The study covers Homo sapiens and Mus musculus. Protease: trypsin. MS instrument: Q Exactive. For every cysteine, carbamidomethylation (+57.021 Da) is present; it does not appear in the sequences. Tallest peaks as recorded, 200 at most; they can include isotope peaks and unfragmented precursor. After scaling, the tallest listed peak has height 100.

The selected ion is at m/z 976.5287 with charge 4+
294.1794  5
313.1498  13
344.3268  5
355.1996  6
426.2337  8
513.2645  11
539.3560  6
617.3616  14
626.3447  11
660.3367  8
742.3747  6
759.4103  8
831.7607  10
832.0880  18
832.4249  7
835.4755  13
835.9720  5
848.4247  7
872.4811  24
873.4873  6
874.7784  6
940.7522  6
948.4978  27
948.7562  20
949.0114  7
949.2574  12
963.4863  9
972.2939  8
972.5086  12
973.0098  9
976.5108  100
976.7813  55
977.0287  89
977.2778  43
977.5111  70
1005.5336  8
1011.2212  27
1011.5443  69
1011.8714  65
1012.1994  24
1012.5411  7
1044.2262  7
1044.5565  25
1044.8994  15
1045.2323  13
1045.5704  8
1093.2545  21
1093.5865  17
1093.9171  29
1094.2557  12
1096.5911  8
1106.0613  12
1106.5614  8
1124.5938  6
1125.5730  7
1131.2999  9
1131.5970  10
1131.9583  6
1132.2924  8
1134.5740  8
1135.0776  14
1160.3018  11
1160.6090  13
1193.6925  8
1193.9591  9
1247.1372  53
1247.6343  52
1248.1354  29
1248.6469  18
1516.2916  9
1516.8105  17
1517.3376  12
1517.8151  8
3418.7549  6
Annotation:
ion	m/z
int. PNT	313.1498
b4	426.2337
b5	513.2645
int. PLTVK	539.3560
y5	617.3616
b6	626.3447
int. PNTSLF	660.3367
y24+++	831.7607
y24+++ iso1	832.0880
y24+++ iso2	832.4249
b8	872.4811
b8 iso1	873.4873
y29+++	1011.2212
y30+++	1044.2262
y31+++	1093.2545
y31+++ iso1	1093.5865
y31+++ iso2	1093.9171
y31+++ iso3	1094.2557
y21++	1106.0613
y21++ iso1	1106.5614
y22-H2O++	1125.5730
y22++	1134.5740
y22++ iso1	1135.0776
y24++	1247.1372
y24++ iso1	1247.6343
y24++ iso2	1248.1354
y24++ iso3	1248.6469
y29++	1516.2916
Best match: IPNTSLFVPLTVKPQGPSADGDVGAELTRPLDKNEVK 90%
Calculated monoisotopic mass: 3902.0789 Da | Explained intensity: 34% | Taxon: Homo sapiens